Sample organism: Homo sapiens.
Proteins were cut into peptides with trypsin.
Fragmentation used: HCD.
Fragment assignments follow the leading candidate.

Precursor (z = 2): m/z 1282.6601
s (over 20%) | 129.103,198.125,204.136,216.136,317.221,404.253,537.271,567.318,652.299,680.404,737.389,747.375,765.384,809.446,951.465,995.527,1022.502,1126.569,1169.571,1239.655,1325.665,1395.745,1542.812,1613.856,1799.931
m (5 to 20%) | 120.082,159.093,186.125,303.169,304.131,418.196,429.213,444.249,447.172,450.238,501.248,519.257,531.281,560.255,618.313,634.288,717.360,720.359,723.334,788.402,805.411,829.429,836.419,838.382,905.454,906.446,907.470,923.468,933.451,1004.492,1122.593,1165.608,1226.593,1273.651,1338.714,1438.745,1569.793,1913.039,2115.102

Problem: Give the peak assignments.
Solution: {"b7": 765.384, "y5": 567.318, "b6": 652.299, "y12": 1395.745, "y4": 404.253, "y1-H2O": 129.103, "y14": 1613.856, "y13": 1542.812, "y15": 1799.931, "b9": 1022.502, "b8": 951.465, "y10": 1239.655, "internal SK": 216.136, "y8": 995.527, "y6": 680.404, "y9": 1126.569, "y2": 204.136, "y7": 809.446, "b10": 1169.571, "a7": 737.389, "y3": 317.221, "b12": 1325.665, "b5": 537.271, "internal SK-H2O": 198.125, "b7-H2O": 747.375, "immonium W": 159.093, "b6-H2O": 634.288, "b4": 450.238, "a8": 923.468, "b13": 1438.745, "b8-H2O": 933.451, "b9-H2O": 1004.492, "internal LMWE": 560.255, "b14": 1569.793, "y11": 1338.714, "b3-H2O": 304.131, "internal SSK": 303.169, "b11": 1226.593, "internal SKSD": 418.196, "parent-H2O++": 1273.651, "internal MWE": 447.172, "internal KSDI": 444.249, "y20++": 1165.608, "immonium F": 120.082, "b5-H2O": 519.257, "y2-H2O": 186.125, "internal WEI": 429.213}

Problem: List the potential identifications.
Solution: {"FSSKSDIWAFGVLMWEIYSLGK": "99%"}

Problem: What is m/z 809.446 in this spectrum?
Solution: m/z 809.446 corresponds to y7, i.e. the last 7 residues (EIYSLGK), charge 1+.

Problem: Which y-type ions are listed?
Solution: y2, y3, y4, y5, y6, y7, y8, y9, y10, y11, y12, y13, y14, y15 and y20.

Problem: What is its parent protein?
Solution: Tyrosine-protein kinase BTK (BTK, Q06187), residues 574 to 595.

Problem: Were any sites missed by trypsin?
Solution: Cleavage did not occur after K4; the total is 1.